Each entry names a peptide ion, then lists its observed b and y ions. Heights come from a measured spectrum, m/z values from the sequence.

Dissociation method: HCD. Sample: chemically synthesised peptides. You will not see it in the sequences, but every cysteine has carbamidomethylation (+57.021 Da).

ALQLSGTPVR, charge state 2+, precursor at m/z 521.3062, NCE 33
(175.119 88)[y1] (185.128 309)[b2] (274.187 10)[y2] (308.674 8)[y6^2] (313.187 457)[b3] (365.216 6)[y7^2] (371.240 272)[y3] (426.271 42)[b4]
(429.246 19)[y8^2] (472.288 72)[y4] (485.788 5)[y9^2] (513.303 17)[b5] (529.309 428)[y5] (570.325 3)[b6] (616.341 999)[y6] (671.372 3)[b7]
(729.425 731)[y7] (857.484 279)[y8] (970.568 2)[y9]

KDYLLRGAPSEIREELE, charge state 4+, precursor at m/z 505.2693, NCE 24
(148.060 324)[y1] (244.129 5)[b2] (261.145 35)[y2] (306.512 2)[b8^3] (394.711 4)[y6^2] (459.264 20)[b8^2] (500.616 21)[b13^3] (507.790 8)[b9^2]
(543.630 22)[b14^3] (551.306 20)[b10^2] (586.644 592)[b15^3] (615.828 56)[b11^2] (624.339 999)[b16^3] (675.331 19)[y5] (788.415 10)[y6] (806.439 2)[y14^2]
(814.941 10)[b14^2] (879.463 30)[b15^2]

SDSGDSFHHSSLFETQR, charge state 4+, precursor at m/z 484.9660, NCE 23
(175.119 116)[y1] (202.616 44)[y3^2] (203.066 455)[b2] (290.098 30)[b3] (303.178 145)[y2] (340.672 209)[y5^2] (382.148 30)[b11^3] (397.214 30)[y6^2]
(404.225 738)[y3] (492.572 28)[y12^3] (529.202 40)[b10^2] (533.268 999)[y4] (549.922 93)[y14^3] (572.718 460)[b11^2] (578.933 915)[y15^3] (617.275 227)[y16^3]
(629.260 569)[b12^2] (680.336 413)[y5] (702.794 186)[b13^2] (738.355 41)[y12^2] (767.316 118)[b14^2] (795.868 36)[y13^2] (824.379 30)[y14^2]

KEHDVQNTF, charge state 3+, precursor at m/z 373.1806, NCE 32
(166.086 999)[y1] (198.106 39)[b3^2] (255.619 202)[b4^2] (267.134 73)[y2] (305.153 216)[b5^2] (369.182 226)[b6^2] (426.204 46)[b7^2] (510.231 555)[b4]
(609.299 265)[b5] (737.358 127)[b6] (851.401 55)[b7]

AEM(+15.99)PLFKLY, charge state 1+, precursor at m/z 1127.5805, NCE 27
(201.087 32)[b2] (348.122 354)[b3] (423.260 326)[y3] (445.175 119)[b4] (558.259 482)[b5] (570.329 293)[y4] (705.328 709)[b6] (780.465 588)[y6]
(833.423 182)[b7] (927.501 204)[y7] (946.507 999)[b8]